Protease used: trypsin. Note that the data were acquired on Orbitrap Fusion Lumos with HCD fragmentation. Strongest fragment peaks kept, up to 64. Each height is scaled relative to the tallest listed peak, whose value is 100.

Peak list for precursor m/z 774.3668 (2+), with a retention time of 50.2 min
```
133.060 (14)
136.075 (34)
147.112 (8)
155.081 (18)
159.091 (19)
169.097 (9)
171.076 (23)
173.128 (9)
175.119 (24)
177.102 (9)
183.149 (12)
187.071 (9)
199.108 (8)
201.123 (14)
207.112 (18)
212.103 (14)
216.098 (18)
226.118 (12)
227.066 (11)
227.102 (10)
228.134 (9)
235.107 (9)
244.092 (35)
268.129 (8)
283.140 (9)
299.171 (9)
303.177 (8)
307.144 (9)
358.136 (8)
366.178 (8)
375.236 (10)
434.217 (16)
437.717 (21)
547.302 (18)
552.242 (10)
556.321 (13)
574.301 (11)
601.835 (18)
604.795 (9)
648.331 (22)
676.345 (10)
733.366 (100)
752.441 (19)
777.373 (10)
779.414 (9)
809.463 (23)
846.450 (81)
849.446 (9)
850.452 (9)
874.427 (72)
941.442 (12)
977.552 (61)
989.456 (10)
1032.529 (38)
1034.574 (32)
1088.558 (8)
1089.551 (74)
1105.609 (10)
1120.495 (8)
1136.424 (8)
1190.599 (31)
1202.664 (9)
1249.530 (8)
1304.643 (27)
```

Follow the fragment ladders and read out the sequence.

Converting the precursor at m/z 774.3668 (2+) to neutral mass gives 1546.719 Da.

y series, reading in from the C-terminus, initial value water plus a proton (19.018):
y1 175.119: +156.101 = R
y? 434.217: +259.098 = tentatively C(+57.02) + V, or M + Q, order unknown
y? 547.302: +113.085 = L/I
y? 676.345: +129.043 = E
y? 733.366: +57.021 = G
y? 846.450: +113.084 = L/I
y? 1032.529: +186.079 = W
y? 1089.551: +57.022 = G
y? 1190.599: +101.048 = T
y? 1304.643: +114.044 = N
Remaining mass between the last y ion and MH+: 243.08 = tentatively D + Q, or E + N, or G + W, order unknown

b ions in order from the N-terminus, measured from a proton (1.007):
b2 244.092: +243.085 = tentatively D + Q, or E + N, or G + W, order unknown
b3 358.136: +114.044 = N

Sequence with mass gaps: {243.085}NTGWLGEL{259.098}R. L = Leu or Ile.

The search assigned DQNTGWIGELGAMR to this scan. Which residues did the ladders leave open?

Gap 243.085 -> DQ (243.086)
Gap 259.098 -> GAM (259.099)
Peptide mass: 1546.720 Da (calculated).

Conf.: 0.99
Fragment matches: 175.119 y1 | 434.217 y4 | 547.302 y5 | 676.345 y6 | 733.366 y7 | 846.450 y8 | 1032.529 y9 | 1089.551 y10 | 1190.599 y11 | 1304.643 y12 | 244.092 b2 | 358.136 b3 | 227.066 b2-NH3 | 216.098 a2 | 187.071 internal GE | 159.091 imm. W